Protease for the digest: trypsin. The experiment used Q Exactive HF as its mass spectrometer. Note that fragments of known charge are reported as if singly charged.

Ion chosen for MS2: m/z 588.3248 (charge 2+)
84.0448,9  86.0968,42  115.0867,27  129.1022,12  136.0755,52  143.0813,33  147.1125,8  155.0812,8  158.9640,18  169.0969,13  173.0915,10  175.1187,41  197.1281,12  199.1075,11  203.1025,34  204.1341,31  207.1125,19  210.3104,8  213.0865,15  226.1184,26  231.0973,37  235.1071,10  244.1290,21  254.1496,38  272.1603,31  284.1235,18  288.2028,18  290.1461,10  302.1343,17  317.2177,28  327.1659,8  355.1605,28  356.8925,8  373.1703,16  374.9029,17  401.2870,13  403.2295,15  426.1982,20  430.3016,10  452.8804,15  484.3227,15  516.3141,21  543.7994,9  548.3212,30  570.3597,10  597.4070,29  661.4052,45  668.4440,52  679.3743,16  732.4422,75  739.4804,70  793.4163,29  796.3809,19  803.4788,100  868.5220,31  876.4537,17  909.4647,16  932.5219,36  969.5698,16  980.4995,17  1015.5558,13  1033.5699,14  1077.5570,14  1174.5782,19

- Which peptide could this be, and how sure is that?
  AATEAAIM[+15.9949]ILR (99%)

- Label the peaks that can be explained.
  E-H2O immonium 84.0448, L/I immonium 86.0968, a2 115.0867, b2 143.0813, y1 175.1187, b3-H2O 226.1184, b3 244.1290, internal-ATE-H2O 284.1235, y2 288.2028, internal-ATE 302.1343, b4-H2O 355.1605, b4 373.1703, y3 401.2870, b5-H2O 426.1982, y4-CH4SO 484.3227, y10-H2O++ 543.7994, y4 548.3212, y5-CH4SO 597.4070, y5 661.4052, y6-CH4SO 668.4440, y6 732.4422, y7-CH4SO 739.4804, y7 803.4788, y8-CH4SO 868.5220, y8 932.5219, y9-CH4SO 969.5698, y9-H2O 1015.5558, y9 1033.5699

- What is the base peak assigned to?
  The m/z 803.4788 peak is y7, meaning the last 7 residues (AAIMILR), charge 1+.

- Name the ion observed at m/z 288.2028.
  m/z 288.2028: y2, the last 2 residues (LR), charge 1+.

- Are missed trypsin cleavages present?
  No, none.